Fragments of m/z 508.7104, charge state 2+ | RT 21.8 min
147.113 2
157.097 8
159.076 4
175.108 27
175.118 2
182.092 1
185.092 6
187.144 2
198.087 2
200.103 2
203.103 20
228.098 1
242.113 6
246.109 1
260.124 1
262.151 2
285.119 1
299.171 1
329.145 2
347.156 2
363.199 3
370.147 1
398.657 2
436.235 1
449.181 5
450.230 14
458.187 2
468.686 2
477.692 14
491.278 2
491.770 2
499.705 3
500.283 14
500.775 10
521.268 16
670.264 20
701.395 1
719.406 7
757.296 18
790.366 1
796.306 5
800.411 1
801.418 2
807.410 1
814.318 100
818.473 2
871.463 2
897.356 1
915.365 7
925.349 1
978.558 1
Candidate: TTGSC[Methylthio]ASTSR, probability 0.99
Error: -0.0 ppm
Explained intensity: 76%
Cleavages seen: 9 of 9
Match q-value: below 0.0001
Protein match: E3 ubiquitin-protein ligase TRIP12 (Trip12, G5E870)
Protein's organism: Mus musculus
Annotation: 159.08 (int(TG)) | 175.11 (a2) | 175.12 (y1) | 185.09 (b2-H2O) | 203.10 (b2) | 228.10 (int(TGS-H2O)) | 242.11 (b3-H2O) | 246.11 (int(TGS)) | 260.12 (b3) | 262.15 (y2) | 329.15 (b4-H2O) | 347.16 (b4) | 363.20 (y3) | 370.15 (y7-H2O²⁺) | 398.66 (y8-H2O²⁺) | 449.18 (y9-H2O²⁺) | 450.23 (y4) | 458.19 (y9²⁺) | 499.71 (parent-H2O²⁺) | 521.27 (y5) | 670.26 (y6) | 757.30 (y7) | 796.31 (y8-H2O) | 814.32 (y8) | 897.36 (y9-H2O) | 915.37 (y9)

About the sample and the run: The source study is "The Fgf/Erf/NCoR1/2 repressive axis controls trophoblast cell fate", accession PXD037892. The analysed material came from Mus musculus. Conditions of this sample: strain: TSGFP trophoblast stem cell line; material: trophoblast stem cells; genotype: Tbl1x-3xFlag overexpression; treatment: PD0325901; dose: 3 µM; extract: anti-FLAG co-immunoprecipitation of nuclear extract, on-bead digest; method: Orbitrap Fusion Lumos. Protein digestion was performed with trypsin. Method used for fragmentation: HCD.